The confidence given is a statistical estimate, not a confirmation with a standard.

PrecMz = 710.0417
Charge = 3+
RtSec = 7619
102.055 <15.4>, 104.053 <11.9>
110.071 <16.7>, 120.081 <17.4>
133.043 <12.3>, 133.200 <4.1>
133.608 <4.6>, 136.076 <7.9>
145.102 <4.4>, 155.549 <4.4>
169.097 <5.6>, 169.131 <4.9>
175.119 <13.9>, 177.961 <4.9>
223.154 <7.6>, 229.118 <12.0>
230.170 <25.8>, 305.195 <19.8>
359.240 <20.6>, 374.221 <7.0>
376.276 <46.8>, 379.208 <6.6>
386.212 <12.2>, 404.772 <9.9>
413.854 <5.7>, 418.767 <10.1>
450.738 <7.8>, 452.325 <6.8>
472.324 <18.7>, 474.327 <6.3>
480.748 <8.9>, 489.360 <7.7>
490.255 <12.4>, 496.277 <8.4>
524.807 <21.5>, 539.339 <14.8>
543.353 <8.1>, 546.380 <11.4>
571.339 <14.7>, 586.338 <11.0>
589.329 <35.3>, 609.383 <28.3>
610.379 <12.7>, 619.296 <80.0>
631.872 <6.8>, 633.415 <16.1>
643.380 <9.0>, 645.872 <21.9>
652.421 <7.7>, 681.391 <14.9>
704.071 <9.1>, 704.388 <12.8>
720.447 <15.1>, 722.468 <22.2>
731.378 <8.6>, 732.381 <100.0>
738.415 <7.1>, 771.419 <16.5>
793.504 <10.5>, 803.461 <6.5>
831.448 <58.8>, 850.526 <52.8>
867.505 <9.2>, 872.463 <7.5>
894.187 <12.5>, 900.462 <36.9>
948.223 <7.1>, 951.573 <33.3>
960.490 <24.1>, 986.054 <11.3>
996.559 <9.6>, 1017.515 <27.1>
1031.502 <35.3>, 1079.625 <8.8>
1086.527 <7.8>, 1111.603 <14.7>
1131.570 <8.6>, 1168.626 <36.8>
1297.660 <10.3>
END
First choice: (+229.16)-MEEIVEGC(+57.02)TGALHILAR (secure, 99%)
Modifications: a TMT 6/10/11-plex tag on the N-terminus and carbamidomethylation on C8
Molecular formula: C88[13C]4H155N24[15N]O28S2
Monoisotopic mass: 2127.1019 Da
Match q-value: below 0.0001
Protein match: Catenin beta 1 (CTNNB1, A0ABI7WMP4)
Protein's organism: Felis catus
Interpreted peaks:
732.381  b4
619.296  b3
831.448  b5
850.526  y8
1168.626  y11
951.573  y9
609.383  y5
1017.515  b7
230.170  whole tag
960.490  b6
722.468  y6
359.240  y3
305.195  y5^2
472.324  y4
110.071  imm. H
102.055  imm. E
1111.603  y10
175.119  y1
704.388  a4
490.255  b2
133.043  imm. C(cam)
229.118  int(VE)
104.053  imm. M
793.504  y7
1297.660  y12
379.208  int(GALH)
Probable second peptide in the scan: (+229.16)-NVQAEEMVEFSSGLK(+229.16) (3+), giving y1 376.276, y2 489.360, y3 546.380, b3 571.339, y4 633.415, y5 720.447, b5 771.419, b6 900.462, y7 996.559, b7 1031.502

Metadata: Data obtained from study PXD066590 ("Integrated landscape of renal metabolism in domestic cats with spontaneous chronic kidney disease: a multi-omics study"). The sample derives from Felis catus. Recorded for this sample: material: kidney medulla. The peptides come from proteins digested with trypsin. Spectra were acquired on Orbitrap Fusion Lumos.